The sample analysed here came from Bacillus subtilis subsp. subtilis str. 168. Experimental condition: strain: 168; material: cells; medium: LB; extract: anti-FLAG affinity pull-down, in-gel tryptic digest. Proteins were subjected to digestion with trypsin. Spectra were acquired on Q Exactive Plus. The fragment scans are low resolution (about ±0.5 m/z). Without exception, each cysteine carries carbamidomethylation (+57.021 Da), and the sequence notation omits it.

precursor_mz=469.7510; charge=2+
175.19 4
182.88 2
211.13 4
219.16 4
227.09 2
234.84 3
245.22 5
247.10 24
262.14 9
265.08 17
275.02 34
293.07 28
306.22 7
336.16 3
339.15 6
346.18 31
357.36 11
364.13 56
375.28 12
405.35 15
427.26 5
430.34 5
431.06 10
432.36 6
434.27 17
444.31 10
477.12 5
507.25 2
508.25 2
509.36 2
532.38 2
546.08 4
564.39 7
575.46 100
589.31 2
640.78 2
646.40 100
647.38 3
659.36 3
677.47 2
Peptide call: [Acetyl]-SYAISLSR (fairly high)
Mods: acetylation on the N-terminus | Molecular formula: C41H67N11O14 | Mass error: +0.6 ppm | Matched intensity: 80% | Protein match: Methyl-accepting chemotaxis protein McpC (mcpC, P54576) | Protein positions: 61-68 | Precursor neutral mass: 937.487 Da | Residues the ladder does not order: none
Labelled peaks: 175.19 is y1 | 245.22 is y2-NH3 | 262.14 is y2 | 265.08 is a2 | 275.02 is b2-H2O | 293.07 is b2 | 336.16 is a3 | 346.18 is b3-H2O | 357.36 is y3-H2O | 364.13 is b3 | 375.28 is y3 | 405.35 is y7 2+ | 444.31 is y4-H2O | 477.12 is b4 | 564.39 is b5 | 575.46 is y5 | 646.40 is y6 | 647.38 is y6 M+1 | 659.36 is b6-H2O | 677.47 is b6